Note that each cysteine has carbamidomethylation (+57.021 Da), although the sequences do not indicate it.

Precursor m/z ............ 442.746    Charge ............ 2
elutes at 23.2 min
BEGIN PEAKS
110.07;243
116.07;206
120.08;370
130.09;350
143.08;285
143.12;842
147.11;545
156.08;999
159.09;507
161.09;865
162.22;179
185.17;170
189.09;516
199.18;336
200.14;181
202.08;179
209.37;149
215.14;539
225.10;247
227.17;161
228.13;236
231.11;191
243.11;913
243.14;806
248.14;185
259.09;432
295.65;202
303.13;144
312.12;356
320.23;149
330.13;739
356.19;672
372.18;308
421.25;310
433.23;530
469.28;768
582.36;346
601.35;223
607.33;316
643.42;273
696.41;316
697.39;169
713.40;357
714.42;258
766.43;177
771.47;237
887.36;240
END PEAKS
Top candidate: TSNLLLSH, 99%
Formula: C38H65N11O13
Bonds covered: 6 of 7
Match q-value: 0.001
Peptide ends: one end was not made by the enzyme
Interpreted peaks: 110.07 (imm H), 156.08 (y1), 161.09 (a2), 189.09 (b2), 225.10 (y2-18), 243.11 (y2), 303.13 (b3), 356.19 (y3), 469.28 (y4), 582.36 (y5), 696.41 (y6)

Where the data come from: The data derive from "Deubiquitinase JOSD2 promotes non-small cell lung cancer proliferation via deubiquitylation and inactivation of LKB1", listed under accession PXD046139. Source organism: Homo sapiens. Sample conditions: material: cell lysate affinity pull-down. Digested with trypsin. MS instrument: Q Exactive Plus | fragmentation: HCD.